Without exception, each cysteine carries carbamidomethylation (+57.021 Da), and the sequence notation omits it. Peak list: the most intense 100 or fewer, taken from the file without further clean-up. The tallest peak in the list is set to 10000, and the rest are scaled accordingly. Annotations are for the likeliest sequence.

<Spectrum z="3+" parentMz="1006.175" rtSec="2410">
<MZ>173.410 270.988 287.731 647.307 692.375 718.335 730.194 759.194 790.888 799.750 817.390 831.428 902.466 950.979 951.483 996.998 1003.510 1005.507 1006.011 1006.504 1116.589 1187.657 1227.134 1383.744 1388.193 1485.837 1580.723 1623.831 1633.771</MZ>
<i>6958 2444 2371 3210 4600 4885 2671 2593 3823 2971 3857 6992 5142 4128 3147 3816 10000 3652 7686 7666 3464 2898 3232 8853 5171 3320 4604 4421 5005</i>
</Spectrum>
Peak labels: y5 at 647.31, y6 at 718.34, y7 at 831.43, y8 at 902.47, y9 at 1003.51, y10 at 1116.59, y13 at 1383.74, y13++ at 692.38, y25++ at 1388.19, b14 at 1633.77, b14++ at 817.39, b17++ at 950.98, b17++ isotope at 951.48
Proposed sequence: LQYCPVGEHYSVVTPVAITAIADDELR, 90%
Calculated mass: 3015.5012 Da; Share of listed intensity explained: 51%; Cleavages seen: 8 of 26; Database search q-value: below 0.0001; Protein match: Uncharacterized protein (FEAC_26860, A0A0D8FRK7); Organism: Ferrimicrobium acidiphilum

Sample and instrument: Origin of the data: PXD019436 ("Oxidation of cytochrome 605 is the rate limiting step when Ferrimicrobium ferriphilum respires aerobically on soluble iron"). The sample material stems from Ferrimicrobium acidiphilum DSM 19497. Recorded for this sample: strain: DSM 19497; material: cells. Proteolysis was carried out with trypsin. Note that the data were acquired on Orbitrap Fusion with HCD fragmentation.